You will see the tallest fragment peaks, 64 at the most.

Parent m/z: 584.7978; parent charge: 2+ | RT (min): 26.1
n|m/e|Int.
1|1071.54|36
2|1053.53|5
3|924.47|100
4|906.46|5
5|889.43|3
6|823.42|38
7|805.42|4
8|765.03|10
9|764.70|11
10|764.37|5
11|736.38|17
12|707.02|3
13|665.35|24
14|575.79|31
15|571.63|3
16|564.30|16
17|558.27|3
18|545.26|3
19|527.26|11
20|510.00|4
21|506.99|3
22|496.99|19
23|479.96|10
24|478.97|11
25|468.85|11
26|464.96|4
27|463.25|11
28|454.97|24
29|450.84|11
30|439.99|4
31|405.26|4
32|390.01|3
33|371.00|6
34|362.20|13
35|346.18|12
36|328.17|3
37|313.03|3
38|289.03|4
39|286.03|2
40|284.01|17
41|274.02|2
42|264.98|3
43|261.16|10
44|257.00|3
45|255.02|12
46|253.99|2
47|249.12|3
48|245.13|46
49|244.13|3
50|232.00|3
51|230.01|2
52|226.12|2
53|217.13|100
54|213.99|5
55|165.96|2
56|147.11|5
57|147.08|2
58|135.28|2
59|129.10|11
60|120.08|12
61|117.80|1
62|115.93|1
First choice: PFTSATTTTNK
Confidence: 99%
Mods: none | Elemental formula: C50H81N13O19 | Bond coverage: 10 of 10 | From protein: Epidermal growth factor receptor substrate 15 (EPS15, P42566) | Location: 826-836 | Measured neutral mass: 1167.581 Da | Residues whose order the peaks leave open: none
Fragment ions: 120.08 [immonium F] | 129.10 [y1-H2O] | 147.11 [y1] | 217.13 [a2] | 244.13 [y2-NH3] | 245.13 [b2] | 249.12 [internal-FT] | 261.16 [y2] | 328.17 [b3-H2O] | 346.18 [b3] | 362.20 [y3] | 463.25 [y4] | 527.26 [y10-H2O^2] | 564.30 [y5] | 575.79 [precursor-H2O^2] | 665.35 [y6] | 736.38 [y7] | 823.42 [y8] | 906.46 [y9-H2O] | 924.47 [y9] | 1053.53 [y10-H2O] | 1071.54 [y10]

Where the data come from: The sample was obtained from Homo sapiens. The fragmentation method was HCD.